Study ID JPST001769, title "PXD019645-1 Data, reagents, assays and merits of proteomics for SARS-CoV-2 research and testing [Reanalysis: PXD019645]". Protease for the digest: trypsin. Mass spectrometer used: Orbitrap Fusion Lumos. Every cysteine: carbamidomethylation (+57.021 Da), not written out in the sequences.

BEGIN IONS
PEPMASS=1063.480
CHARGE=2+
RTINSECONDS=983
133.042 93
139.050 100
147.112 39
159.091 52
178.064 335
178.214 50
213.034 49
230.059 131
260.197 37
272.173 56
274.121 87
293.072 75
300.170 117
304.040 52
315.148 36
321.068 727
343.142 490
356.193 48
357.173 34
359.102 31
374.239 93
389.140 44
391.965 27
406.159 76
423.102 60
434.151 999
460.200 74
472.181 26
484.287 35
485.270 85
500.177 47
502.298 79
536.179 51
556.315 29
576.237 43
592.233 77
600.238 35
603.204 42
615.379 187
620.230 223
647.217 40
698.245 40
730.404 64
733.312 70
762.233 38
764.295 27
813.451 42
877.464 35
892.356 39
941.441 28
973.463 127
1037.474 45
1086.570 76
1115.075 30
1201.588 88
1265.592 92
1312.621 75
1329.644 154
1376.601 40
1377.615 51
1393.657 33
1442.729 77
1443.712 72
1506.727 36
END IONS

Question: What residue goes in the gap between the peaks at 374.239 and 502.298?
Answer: Observed difference: 128.059. Matching residue: glutamine (Q). Residue mass: 128.059.

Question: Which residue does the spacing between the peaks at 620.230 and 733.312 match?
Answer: It works out to 113.082, which fits leucine or isoleucine (L/I) (residue mass 113.084).

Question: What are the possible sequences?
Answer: CCLWIQDLCM[Oxidation]DLQNLK (0.99)

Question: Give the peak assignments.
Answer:
133.042  a1
147.112  y1
159.091  Imm-W
260.197  y2
272.173  LW-28 internal
274.121  CL internal
293.072  a2
300.170  LW internal
321.068  b2
356.193  LQN internal
357.173  IQD internal
374.239  y3
406.159  a3
423.102  CM[Oxidation]D internal
434.151  b3
460.200  CLW internal
484.287  y4-18
485.270  y4-17
502.298  y4
536.179  DLCM[Oxidation] internal
592.233  a4
615.379  y5
620.230  b4
730.404  y6
733.312  b5
1037.474  y8
1201.588  y10-64
1265.592  y10
1329.644  y11-64
1376.601  y11-17
1377.615  y11-17+i
1393.657  y11
1442.729  y12-64
1506.727  y12